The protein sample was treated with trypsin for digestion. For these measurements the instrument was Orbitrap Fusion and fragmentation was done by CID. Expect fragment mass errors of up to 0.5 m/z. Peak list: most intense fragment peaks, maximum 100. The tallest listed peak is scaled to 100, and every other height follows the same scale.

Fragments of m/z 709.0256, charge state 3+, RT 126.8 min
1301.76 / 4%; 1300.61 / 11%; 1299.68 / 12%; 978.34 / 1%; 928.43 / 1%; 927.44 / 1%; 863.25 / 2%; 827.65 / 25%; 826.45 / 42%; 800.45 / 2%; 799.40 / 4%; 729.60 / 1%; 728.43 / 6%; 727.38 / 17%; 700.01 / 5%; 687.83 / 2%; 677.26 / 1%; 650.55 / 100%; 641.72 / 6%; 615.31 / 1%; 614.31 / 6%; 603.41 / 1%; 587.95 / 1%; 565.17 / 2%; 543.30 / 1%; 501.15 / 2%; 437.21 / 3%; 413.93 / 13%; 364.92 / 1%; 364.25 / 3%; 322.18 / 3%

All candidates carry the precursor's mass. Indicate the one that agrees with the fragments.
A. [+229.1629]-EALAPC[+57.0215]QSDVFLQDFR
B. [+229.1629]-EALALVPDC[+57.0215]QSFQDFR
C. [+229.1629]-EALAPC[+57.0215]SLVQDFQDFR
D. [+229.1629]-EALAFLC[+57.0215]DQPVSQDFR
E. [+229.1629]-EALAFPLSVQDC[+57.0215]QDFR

B, namely [+229.1629]-EALALVPDC[+57.0215]QSFQDFR.

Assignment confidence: 0.99
Assignments: 322.18 is y2, 364.25 is b5^2, 413.93 is b6^2, 437.21 is y3, 543.30 is b3, 614.31 is b4, 615.31 is b4 13C, 650.55 is y10^2, 700.01 is y11^2, 727.38 is b5, 728.43 is b5 13C, 799.40 is y6, 800.45 is y6 13C, 826.45 is b6, 827.65 is b6 13C, 927.44 is y7, 1299.68 is y10, 1300.61 is y10 13C